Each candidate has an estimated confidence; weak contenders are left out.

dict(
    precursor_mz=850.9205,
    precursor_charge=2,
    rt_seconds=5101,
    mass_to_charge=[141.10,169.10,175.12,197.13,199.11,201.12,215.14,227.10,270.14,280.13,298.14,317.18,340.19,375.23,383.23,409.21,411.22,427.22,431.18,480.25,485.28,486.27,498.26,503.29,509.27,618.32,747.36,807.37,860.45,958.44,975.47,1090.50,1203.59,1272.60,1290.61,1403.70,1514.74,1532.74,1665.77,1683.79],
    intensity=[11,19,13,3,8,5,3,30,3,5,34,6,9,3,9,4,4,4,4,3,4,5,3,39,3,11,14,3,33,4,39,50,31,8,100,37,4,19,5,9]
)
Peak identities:
mz,ion
175.12,y_1
375.23,y_3
503.29,y_4
618.32,y_5
747.36,y_6
860.45,y_7
975.47,y_8
1090.50,y_9
1203.59,y_10
1290.61,y_11
1403.70,y_12
1532.74,y_13
169.10,b_2
298.14,b_3
411.22,b_4
498.26,b_5
485.28,y_4-H2O
486.27,y_4-NH3
958.44,y_8-NH3
1272.60,y_11-H2O
1514.74,y_13-H2O
280.13,b_3-H2O
480.25,b_5-H2O
270.14,a_3
383.23,a_4
199.11,PE-CO internal
201.12,IS internal
227.10,PE internal
340.19,PEI internal
427.22,PEIS internal
431.18,SLDD internal
Suggested sequence: APEISLDDIEDQSIR
Confidence: 99%
Competing matches: none in contention
Molecular formula: C71H117N19O29
Monoisotopic mass: 1699.8265 Da
Mass error: -0.0 ppm
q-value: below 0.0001
Stretches of unproven order: A1-P2, S13-I14

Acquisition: Sample details: organism: Cuerna striata; material: spermatostyles (pooled from several males); extract: SDS-PAGE gel slice, in-gel tryptic digest; fraction: gel slice 4. The peptides come from proteins digested with trypsin. Instrument for these spectra: Orbitrap Fusion Lumos.